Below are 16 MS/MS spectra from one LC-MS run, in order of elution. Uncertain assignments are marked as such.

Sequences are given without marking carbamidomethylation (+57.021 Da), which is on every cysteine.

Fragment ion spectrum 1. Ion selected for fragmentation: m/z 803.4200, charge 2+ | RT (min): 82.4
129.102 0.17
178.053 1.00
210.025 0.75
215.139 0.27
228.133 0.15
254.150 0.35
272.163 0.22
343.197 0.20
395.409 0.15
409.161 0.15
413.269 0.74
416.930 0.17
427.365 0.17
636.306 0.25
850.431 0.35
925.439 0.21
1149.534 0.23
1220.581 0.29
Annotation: 850.431 y7+ | 254.150 b3-H2O+ | 1220.581 y11+ | 215.139 b2+ | 636.306 y5+ | 1149.534 y10+ | 272.163 b3+ | 343.197 internal TGLA | 129.102 y1-H2O+
Best candidate: LTGLANNATLEMTQK via the M+1 peak
Confidence: 0.90
Elemental formula: C67H117N19O24S; Species: Caenorhabditis elegans

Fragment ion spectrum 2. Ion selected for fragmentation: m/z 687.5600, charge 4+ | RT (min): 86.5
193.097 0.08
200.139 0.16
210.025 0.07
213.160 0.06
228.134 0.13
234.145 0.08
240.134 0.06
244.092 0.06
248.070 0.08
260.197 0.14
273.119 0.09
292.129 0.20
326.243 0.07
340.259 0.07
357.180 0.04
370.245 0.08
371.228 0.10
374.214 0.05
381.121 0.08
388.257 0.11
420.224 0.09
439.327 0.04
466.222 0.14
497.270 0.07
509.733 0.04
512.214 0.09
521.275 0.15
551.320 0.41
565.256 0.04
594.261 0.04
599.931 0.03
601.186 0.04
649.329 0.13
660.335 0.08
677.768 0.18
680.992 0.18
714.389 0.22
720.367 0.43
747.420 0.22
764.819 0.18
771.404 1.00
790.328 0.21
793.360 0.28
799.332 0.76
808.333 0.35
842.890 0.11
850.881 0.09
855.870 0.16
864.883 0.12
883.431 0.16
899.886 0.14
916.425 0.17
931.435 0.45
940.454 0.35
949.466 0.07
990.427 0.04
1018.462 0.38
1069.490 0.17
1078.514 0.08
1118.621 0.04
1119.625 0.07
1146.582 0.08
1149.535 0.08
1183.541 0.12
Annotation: 771.404 y6+ | 799.332 b15-H2O++ | 931.435 y7+ | 551.320 y4+ | 1018.462 y8+ | 808.333 b15++ | 714.389 y5+ | 292.129 internal YQ | 764.819 b14++ | 677.768 b12-H2O++ | 855.870 b16-H2O++ | 260.197 y2+ | 899.886 b17-NH3++ | 466.222 y7++ | 864.883 b16++ | 388.257 y3+ | 371.228 y3-NH3+ | 512.214 internal GYYQ | 248.070 internal SC | 370.245 y3-H2O+ | 381.121 internal CGY | 509.733 y8++ | 565.256 internal PIGCH
Best candidate: ESGCKPIGCHMDVGSLSCGYYQIK via the M+1 peak
Confidence: 0.90
Elemental formula: C115H180N32O38S4

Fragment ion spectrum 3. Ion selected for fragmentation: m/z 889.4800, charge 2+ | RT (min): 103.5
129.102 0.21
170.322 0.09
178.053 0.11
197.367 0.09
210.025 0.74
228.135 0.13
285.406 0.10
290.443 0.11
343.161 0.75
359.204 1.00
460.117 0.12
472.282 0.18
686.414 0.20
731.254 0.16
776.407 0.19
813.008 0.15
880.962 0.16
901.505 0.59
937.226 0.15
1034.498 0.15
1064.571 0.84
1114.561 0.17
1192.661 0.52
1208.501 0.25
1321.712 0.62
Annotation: 359.204 y3+ | 1064.571 y9+ | 343.161 b3+ | 1321.712 y11+ | 901.505 y8+ | 1192.661 y10+ | 686.414 y6+ | 472.282 y4+ | 228.135 b2+
Best candidate: LNDLEKYTNTLLPSR via the M+1 peak
Confidence: 0.99
Elemental formula: C78H129N21O26; Species: Caenorhabditis elegans

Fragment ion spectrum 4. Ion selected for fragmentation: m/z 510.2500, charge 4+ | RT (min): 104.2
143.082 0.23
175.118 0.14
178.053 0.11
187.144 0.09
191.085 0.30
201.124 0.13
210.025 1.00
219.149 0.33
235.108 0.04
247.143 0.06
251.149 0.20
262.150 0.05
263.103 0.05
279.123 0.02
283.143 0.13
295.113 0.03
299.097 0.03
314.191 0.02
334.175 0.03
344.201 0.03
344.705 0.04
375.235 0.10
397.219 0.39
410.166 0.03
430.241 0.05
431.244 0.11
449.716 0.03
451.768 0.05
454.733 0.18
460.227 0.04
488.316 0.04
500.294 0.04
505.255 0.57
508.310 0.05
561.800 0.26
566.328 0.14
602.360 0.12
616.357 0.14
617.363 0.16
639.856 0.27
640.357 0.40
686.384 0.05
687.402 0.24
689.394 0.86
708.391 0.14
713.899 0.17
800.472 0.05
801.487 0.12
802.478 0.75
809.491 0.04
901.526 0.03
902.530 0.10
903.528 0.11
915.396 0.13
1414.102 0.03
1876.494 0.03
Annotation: 505.255 y8++ | 397.219 y6++ | 561.800 y9++ | 251.149 b2+ | 454.733 y7++ | 175.118 y1+ | 915.396 b7+ | 500.294 y4-NH3+ | 314.191 y2-NH3+
Best candidate: LHFIECDLTDFESVRR via the M+1 peak
Confidence: 0.90
Elemental formula: C89H137N25O28S; Species: Caenorhabditis elegans

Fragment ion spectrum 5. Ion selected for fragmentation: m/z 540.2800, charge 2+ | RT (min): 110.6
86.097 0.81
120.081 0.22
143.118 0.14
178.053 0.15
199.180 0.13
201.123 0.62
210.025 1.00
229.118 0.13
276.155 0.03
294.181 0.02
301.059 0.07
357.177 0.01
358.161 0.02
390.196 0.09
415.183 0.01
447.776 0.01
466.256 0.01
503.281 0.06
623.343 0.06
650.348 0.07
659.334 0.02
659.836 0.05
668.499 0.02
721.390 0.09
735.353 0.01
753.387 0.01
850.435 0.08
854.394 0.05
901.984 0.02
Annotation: -
Best candidate: unassigned

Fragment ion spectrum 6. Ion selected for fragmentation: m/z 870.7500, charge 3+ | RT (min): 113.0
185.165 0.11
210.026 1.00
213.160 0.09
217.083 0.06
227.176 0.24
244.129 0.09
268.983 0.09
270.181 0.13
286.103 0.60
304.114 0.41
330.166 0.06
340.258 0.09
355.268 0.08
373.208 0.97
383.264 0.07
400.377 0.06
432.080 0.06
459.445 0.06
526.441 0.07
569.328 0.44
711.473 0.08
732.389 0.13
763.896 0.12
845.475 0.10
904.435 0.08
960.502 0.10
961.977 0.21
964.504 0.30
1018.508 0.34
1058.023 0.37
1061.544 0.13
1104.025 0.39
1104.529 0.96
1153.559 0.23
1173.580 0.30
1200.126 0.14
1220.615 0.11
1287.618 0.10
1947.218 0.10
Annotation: 373.208 y3+ | 1104.529 y20++ iso1 | 286.103 b3-H2O+ | 569.328 y5+ | 304.114 b3+ | 1104.025 y20++ | 1153.559 y21++ | 732.389 y6+ | 1061.544 y9+ | 845.475 y7+ | 960.502 y8+ | 904.435 y16++ | 330.166 internal ITD
Best candidate: SSEVGDLNMGDSDKITDIYPVPEK via the M+1 peak
Confidence: 0.90
Elemental formula: C111H177N27O43S; Species: Caenorhabditis elegans

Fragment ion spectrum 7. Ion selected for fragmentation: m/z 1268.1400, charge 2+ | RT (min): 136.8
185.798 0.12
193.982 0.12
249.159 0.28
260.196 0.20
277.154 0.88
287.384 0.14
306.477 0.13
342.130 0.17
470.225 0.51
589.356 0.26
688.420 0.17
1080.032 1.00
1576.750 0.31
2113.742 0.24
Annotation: 1080.032 y19++ | 277.154 b2+ | 470.225 internal PEDK | 1576.750 y14+ | 249.159 a2+ | 589.356 y5+ | 260.196 y2+ | 688.420 y6+ | 342.130 internal PED
Best candidate: YLVPEDKIGGTYDMTYVTLDIK via the M+1 peak
Confidence: 0.90
Elemental formula: C116H180N24O37S; Species: Caenorhabditis elegans

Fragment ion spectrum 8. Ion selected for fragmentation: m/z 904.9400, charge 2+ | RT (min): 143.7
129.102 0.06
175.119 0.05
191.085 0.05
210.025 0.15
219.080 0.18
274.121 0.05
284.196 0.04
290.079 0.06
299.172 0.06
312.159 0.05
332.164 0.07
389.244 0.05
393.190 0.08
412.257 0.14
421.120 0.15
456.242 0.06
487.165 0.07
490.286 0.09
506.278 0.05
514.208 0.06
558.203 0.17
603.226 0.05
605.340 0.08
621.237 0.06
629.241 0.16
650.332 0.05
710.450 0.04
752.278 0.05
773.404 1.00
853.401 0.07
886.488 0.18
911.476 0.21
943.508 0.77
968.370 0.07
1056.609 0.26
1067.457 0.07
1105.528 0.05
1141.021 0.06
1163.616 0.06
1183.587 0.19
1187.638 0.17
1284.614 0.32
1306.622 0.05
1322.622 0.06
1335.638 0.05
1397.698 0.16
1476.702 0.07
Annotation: 773.404 y7+ | 943.508 y9+ | 219.080 b2+ | 886.488 y8+ | 1187.638 y11+ | 421.120 internal CEM | 490.286 y4+ | 1476.702 y13+ | 332.164 b3+ | 290.079 internal CE | 129.102 y1-H2O+ | 621.237 b5+ | 650.332 y12-NH3++ | 389.244 y3+ | 191.085 a2+ | 752.278 b6+ | 603.226 b5-H2O+ | 274.121 internal LC | 284.196 internal IGL
Best candidate: SMLCEMIGLPADTELK via the M+1 peak
Confidence: 0.99
Elemental formula: C76H130N18O26S3; Species: Caenorhabditis elegans

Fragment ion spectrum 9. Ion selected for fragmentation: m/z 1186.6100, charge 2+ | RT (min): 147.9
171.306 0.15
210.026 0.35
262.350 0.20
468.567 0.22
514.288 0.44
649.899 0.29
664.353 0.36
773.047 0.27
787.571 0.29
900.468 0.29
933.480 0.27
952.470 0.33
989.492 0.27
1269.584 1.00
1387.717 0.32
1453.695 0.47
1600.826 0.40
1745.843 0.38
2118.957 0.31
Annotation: 1269.584 y13+ | 1453.695 y15+ | 514.288 b5+ | 664.353 y6+ | 952.470 y10+ | 900.468 b9-H2O+
Best candidate: IVTEAIGSFALSETGSGSDAFALK via the M+1 peak
Confidence: 0.60
Could also be: anything else (0.40)

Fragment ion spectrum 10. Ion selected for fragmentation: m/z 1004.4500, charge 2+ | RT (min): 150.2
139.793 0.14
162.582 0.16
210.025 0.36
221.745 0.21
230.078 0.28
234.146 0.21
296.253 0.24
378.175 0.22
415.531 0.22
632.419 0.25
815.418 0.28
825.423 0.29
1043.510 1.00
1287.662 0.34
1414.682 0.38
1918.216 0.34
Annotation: 1043.510 y10+ | 1414.682 y13+ | 230.078 b3+ | 234.146 y2+
Best candidate: GGDEYAEELSAAFQAAYSK via the M+1 peak
Confidence: 0.60
Could also be: anything else (0.40)

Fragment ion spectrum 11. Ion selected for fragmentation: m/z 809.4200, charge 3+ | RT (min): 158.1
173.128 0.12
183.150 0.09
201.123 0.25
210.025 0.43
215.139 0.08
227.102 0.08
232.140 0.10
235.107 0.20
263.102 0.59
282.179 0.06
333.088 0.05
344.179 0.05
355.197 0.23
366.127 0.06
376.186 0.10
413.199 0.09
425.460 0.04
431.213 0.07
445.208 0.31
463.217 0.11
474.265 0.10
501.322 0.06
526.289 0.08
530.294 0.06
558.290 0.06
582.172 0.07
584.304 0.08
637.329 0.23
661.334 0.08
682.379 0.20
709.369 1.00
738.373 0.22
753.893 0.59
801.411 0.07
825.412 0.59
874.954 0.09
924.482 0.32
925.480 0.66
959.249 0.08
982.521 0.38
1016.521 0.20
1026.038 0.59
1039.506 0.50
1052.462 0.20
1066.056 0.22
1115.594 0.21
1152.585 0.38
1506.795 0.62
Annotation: 925.480 y16++ | 753.893 y13++ | 825.412 y7+ | 263.102 b2+ | 1039.506 y9+ | 1152.585 y10+ | 924.482 y8+ | 445.208 b4-H2O+ | 201.123 internal IS | 355.197 internal PEK | 637.329 y5+ | 738.373 y6+ | 682.379 internal PEKIDV | 235.107 a2+ | 1016.521 b9+ | 173.128 internal IS-CO | 463.217 b4+ | 232.140 y2+ | 474.265 y4+ | 376.186 b3+ | 874.954 y15++ | 227.102 internal PE | 215.139 internal IT | 431.213 internal SITE | 558.290 b5-H2O+ | 344.179 internal ITE
Best candidate: FDISITELPEKIDVSTYIEGR via the M+1 peak
Confidence: 0.99
Elemental formula: C109H173N25O37; Species: Caenorhabditis elegans

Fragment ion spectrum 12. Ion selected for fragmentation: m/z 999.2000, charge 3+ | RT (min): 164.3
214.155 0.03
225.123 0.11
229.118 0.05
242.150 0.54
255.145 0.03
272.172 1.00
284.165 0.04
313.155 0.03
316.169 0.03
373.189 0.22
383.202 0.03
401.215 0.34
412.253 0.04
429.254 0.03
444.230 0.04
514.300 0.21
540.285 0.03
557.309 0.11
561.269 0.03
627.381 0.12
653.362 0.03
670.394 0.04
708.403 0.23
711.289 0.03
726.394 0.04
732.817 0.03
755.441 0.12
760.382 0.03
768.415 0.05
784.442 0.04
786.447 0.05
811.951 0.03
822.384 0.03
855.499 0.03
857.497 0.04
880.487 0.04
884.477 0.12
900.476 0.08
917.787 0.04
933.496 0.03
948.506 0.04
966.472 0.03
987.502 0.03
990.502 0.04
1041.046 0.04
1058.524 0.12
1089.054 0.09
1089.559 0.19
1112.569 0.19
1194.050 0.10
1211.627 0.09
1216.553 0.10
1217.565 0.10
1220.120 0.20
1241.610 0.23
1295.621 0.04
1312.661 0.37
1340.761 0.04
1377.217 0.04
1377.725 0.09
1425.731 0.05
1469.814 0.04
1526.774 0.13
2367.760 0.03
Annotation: 272.172 y2+ | 242.150 b2+ | 1312.661 y11+ | 401.215 y3+ | 1241.610 y10+ | 373.189 b3+ | 514.300 y4+ | 1220.120 y21++ | 1112.569 y9+ | 1526.774 y13+ | 884.477 y7+ | 755.441 y6+ | 627.381 y5+ | 557.309 b5+ | 225.123 b2-NH3+ | 1377.725 y24++ | 1211.627 y21-NH3++ | 1425.731 y12+ | 670.394 b6+ | 1041.046 y18-H2O++ | 444.230 internal QMLA | 1469.814 b13+ | 784.442 b7+ | 1295.621 y11-NH3+ | 880.487 b8-NH3+ | 726.394 b13-H2O++ | 412.253 internal LALN | 1340.761 b12+ | 316.169 internal MLA | 540.285 b5-NH3+ | 429.254 internal MLAL | 933.496 b17-H2O++ | 653.362 b6-NH3+ | 255.145 y2-NH3+ | 214.155 a2+ | 383.202 y3-H2O+
Best candidate: LQMLALNLSDKLQ[Deamidated]TLAENNEQILEPR
Confidence: 0.70
Could also be: LQMLALNLSDKLQTLAENNEQILEPR via the M+1 peak (0.20); LQMLALN[Deamidated]LSDKLQTLAENNEQILEPR (0.05)
Species: Caenorhabditis elegans

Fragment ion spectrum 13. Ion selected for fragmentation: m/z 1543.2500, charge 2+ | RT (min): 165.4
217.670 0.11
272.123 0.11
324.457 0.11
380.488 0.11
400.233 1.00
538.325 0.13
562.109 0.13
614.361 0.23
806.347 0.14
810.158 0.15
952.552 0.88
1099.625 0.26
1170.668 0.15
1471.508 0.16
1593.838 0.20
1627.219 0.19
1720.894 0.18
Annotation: 400.233 y3+ | 952.552 y8+ | 1099.625 y9+ | 614.361 y5+ | 1720.894 y15+ | 1170.668 y10+
Best candidate: AYSSIDGISCNPVQGAMYAFPQITIPQR via the M+1 peak
Confidence: 0.55
Could also be: AYSSIDGISCN[Deamidated]PVQGAMYAFPQITIPQR (0.05); anything else (0.40)

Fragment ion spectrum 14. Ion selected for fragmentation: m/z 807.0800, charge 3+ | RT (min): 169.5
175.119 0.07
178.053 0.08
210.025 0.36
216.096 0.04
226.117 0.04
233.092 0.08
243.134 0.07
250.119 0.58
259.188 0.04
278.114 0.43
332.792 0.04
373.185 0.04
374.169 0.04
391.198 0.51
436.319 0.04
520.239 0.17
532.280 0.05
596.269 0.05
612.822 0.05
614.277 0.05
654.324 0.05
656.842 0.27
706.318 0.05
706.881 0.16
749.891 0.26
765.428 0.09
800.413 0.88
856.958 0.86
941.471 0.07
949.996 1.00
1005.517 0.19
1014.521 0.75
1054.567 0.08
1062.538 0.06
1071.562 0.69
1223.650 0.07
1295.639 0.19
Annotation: 949.996 y16++ | 800.413 y14++ | 856.958 y15++ | 1014.521 y17++ | 250.119 a2+ | 391.198 b3+ | 278.114 b2+ | 656.842 y11++ | 749.891 y13++ | 1295.639 y11-NH3+ | 1005.517 y17-H2O++ | 520.239 b4+ | 243.134 internal LE | 175.119 y1+ | 706.318 b5+ | 374.169 b3-NH3+ | 373.185 b3-H2O+
Best candidate: NYLEWLTSVPWGLTSPENRR via the M+1 peak
Confidence: 0.90
Elemental formula: C110H164N30O32; Species: Caenorhabditis elegans

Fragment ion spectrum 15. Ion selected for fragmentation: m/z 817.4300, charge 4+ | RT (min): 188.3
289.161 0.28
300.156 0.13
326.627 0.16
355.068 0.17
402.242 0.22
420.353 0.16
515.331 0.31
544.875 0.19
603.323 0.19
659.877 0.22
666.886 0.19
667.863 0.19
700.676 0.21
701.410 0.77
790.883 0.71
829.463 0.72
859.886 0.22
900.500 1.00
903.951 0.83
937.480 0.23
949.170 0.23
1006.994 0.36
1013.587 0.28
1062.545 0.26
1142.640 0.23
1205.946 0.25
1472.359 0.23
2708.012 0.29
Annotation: 900.500 y7+ | 903.951 b17++ | 701.410 y5+ | 829.463 y6+ | 515.331 y4+ | 1013.587 y8+ | 289.161 y2+ | 1062.545 b20++ | 1142.640 y9+ | 402.242 y3+ | 300.156 internal GLE
Best candidate: TLCHPQHTYLITGGLGGFGLELAQWLINR via the M+1 peak
Confidence: 0.90
Elemental formula: C149H229N41O40S; Species: Caenorhabditis elegans

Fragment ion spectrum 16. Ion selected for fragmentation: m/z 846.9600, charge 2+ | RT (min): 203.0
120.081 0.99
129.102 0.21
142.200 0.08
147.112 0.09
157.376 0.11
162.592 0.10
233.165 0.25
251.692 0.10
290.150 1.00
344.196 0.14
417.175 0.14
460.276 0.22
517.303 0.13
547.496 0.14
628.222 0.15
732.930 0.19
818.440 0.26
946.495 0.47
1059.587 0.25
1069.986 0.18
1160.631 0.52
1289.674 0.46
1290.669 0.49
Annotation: 290.150 b3+ | 120.081 imm. F | 1160.631 y10+ | 1290.669 y11+ iso1 | 946.495 y8+ | 1289.674 y11+ | 818.440 y7+ | 1059.587 y9+ | 460.276 y4+ | 129.102 y1-H2O+ | 147.112 y1+
Best candidate: AAFIETLQNMLEALK via the M+1 peak
Confidence: 0.99
Elemental formula: C76H126N18O23S

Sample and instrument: Species sampled: Caenorhabditis elegans. The sample was digested using trypsin. The data come from Q Exactive.